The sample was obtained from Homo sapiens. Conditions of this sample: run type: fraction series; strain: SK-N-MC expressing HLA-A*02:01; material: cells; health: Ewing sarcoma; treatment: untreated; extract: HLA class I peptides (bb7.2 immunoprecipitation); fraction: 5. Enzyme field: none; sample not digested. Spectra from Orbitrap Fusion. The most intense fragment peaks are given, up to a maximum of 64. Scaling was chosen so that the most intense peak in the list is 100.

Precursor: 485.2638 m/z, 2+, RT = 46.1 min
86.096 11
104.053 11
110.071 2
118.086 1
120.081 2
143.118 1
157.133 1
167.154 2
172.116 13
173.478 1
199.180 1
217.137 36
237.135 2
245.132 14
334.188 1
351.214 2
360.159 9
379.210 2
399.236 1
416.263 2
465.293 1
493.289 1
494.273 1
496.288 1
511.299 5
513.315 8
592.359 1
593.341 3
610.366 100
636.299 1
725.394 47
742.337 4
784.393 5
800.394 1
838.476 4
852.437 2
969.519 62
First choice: MIDPPRAAV
Probability correct: 0.99
Also possible: none
Modifications: none
Precursor error: +1.8 ppm
Bond coverage: 6 of 8
Neutral mass: 968.513 Da
Stretches of unproven order: R6-A8
Ion assignments:
86.096 11 Imm-L/I
104.053 11 Imm-M
110.071 2 unassigned
118.086 1 y1
120.081 2 unassigned
143.118 1 unassigned
157.133 1 unassigned
167.154 2 unassigned
172.116 13 unassigned
173.478 1 unassigned
199.180 1 unassigned
217.137 36 a2
237.135 2 unassigned
245.132 14 b2
334.188 1 unassigned
351.214 2 internal-PPR
360.159 9 b3
379.210 2 unassigned
399.236 1 y4-NH3
416.263 2 y4
465.293 1 unassigned
493.289 1 internal-PPRAA
494.273 1 unassigned
496.288 1 y5-NH3
511.299 5 unassigned
513.315 8 y5
592.359 1 unassigned
593.341 3 y6-NH3
610.366 100 y6
636.299 1 unassigned
725.394 47 y7
742.337 4 unassigned
784.393 5 unassigned
800.394 1 unassigned
838.476 4 y8
852.437 2 b8
969.519 62 p